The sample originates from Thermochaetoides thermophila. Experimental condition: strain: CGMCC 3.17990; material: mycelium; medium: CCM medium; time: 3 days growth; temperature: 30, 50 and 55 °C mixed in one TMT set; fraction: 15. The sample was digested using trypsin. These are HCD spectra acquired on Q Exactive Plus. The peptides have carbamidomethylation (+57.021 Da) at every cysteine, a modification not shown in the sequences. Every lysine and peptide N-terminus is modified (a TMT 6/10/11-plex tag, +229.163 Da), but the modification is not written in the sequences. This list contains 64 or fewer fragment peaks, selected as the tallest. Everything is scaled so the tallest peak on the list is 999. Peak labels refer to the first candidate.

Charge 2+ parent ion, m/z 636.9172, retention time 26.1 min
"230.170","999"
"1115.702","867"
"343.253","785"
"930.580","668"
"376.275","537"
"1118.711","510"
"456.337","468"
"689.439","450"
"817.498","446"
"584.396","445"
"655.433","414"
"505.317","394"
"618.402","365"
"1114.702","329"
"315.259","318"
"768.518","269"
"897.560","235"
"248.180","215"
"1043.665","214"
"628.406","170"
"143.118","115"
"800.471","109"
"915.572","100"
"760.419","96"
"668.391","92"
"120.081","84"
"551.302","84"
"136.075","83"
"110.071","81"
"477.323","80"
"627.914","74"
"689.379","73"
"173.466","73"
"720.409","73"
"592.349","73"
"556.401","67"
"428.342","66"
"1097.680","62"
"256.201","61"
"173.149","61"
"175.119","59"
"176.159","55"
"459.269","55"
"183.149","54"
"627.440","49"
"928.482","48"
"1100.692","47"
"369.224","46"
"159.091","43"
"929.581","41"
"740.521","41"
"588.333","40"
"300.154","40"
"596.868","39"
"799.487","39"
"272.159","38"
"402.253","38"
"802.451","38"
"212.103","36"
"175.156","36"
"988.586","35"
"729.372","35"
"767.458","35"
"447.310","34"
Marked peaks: 376.275 is y1 +K; 505.317 is y2 +E; 618.402 is y3 +I; 689.439 is y4 +A; 817.498 is y5 +Q; 930.580 is y6 +L; 343.253 is b1 +L; 456.337 is b2 +L; 584.396 is b3 +Q; 655.433 is b4 +A; 768.518 is b5 +I; 897.560 is b6 +E; 799.487 is y5-18; 800.471 is y5-17; 315.259 is a1; 428.342 is a2; 556.401 is a3; 627.440 is a4; 740.521 is a5; 627.914 is prec-18^2; 628.406 is prec-17^2; 230.170 is intact tag
ID: LLQAIEK
Confidence: 99%
Alternatives: nothing close
Modifications: only the fixed ones
Elemental formula: C53[13C]8H107N11[15N]2O15
Theoretical neutral mass: 1271.8219 Da
Error: -1.6 ppm
Intensity explained: 63%
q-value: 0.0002
Protein: Peptidyl-prolyl cis-trans isomerase (CTHT_0070070, G0SHH8)
Species: Chaetomium thermophilum
Neutral mass: 1271.820 Da
Residues the ladder does not order: none